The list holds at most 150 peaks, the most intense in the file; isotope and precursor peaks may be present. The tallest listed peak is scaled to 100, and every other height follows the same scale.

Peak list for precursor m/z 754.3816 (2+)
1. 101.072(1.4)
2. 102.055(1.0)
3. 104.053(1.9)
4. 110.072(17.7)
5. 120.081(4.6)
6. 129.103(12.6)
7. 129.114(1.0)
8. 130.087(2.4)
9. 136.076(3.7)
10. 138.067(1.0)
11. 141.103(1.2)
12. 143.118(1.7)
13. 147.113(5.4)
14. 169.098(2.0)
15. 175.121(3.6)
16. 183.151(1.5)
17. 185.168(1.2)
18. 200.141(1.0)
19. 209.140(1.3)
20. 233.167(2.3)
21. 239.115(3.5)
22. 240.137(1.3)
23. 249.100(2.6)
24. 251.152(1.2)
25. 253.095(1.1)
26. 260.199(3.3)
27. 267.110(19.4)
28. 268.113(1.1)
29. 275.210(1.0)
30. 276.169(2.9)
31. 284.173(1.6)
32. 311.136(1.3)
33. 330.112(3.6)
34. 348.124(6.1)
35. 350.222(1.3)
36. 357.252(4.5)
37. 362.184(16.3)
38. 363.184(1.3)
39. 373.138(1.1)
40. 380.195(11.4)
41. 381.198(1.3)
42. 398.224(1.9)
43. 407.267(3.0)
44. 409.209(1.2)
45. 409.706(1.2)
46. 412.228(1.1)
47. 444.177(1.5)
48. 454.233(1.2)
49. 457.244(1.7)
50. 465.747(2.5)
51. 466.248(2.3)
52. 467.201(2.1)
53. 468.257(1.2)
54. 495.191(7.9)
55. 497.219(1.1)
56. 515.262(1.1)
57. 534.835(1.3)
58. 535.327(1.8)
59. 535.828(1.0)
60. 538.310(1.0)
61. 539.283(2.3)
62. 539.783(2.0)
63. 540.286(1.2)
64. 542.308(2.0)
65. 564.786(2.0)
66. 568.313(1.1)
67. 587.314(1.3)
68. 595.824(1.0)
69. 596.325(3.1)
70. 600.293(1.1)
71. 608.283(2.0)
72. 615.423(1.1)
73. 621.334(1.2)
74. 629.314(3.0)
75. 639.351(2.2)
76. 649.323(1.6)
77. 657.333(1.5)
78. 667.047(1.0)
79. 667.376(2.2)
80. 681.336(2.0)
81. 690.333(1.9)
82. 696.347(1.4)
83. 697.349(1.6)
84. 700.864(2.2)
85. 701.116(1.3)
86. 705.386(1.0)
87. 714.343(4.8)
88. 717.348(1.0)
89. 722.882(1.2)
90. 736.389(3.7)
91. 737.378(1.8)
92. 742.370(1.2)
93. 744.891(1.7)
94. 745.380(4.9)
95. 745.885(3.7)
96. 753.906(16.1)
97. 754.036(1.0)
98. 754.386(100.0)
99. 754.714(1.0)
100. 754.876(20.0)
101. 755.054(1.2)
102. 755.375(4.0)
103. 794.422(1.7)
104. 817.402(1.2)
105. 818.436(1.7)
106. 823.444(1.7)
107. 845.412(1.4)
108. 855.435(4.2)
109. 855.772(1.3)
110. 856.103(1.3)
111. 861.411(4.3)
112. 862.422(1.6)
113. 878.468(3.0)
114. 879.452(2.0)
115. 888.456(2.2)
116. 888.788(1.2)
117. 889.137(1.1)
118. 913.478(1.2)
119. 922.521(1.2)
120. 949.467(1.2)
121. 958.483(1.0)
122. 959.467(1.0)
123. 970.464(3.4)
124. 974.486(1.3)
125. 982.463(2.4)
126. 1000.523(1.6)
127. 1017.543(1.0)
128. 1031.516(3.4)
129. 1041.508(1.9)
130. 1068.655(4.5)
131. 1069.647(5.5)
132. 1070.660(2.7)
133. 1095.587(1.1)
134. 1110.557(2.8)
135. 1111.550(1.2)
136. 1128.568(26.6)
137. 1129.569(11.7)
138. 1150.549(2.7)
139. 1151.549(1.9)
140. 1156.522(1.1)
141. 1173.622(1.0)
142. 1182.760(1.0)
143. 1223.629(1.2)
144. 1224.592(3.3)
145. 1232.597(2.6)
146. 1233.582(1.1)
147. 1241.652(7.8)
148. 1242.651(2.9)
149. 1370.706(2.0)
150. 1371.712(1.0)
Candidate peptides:
- HELPGLFGGGMQHK | 99%
Mods: none
Chemical formula: C67H102N20O18S
Mass error: +5.6 ppm
Matched intensity: 54%
Backbone bonds with an ion: 11 of 13
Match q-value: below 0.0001
From protein: Oxidoreductase, FAD/iron-sulfur cluster-binding domain protein (DVU_3071, Q726N5)
Residues: 1007-1020
Neutral mass: 1506.749 Da
Fragment assignments: y1 = 147.113; y2 = 284.173; y3 = 412.228; y5 = 600.293; y7 = 714.343; y8 = 861.411; y9 = 974.486; y10 = 1031.516; y11 = 1128.568; y11^2+ = 564.786; y12 = 1241.652; y12^2+ = 621.334; y13 = 1370.706; b2 = 267.110; b3 = 380.195; b7 = 794.422; b12 = 1224.592; b13^2+ = 681.336; y1-18 = 129.103; y1-17 = 130.087; b2-18 = 249.100; b3-18 = 362.184; a2 = 239.115; precursor-18^2+ = 745.380; precursor^2+ = 754.386; imm. Q = 101.072; imm. E = 102.055; imm. M = 104.053; imm. H = 110.072; imm. F = 120.081; b2 isotope = 268.113; b3-18 isotope = 363.184; b3 isotope = 381.198; precursor-18^2+ isotope = 745.885; y8 isotope = 862.422; y11 isotope = 1129.569; y12 isotope = 1242.651; y13 isotope = 1371.712

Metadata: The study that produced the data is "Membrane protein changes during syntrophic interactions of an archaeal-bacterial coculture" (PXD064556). Organisms in this study: Nitratidesulfovibrio vulgaris str. Hildenborough and Methanococcus maripaludis S2. The protease here was trypsin. MS/MS on Orbitrap Exploris 480, fragmentation by HCD.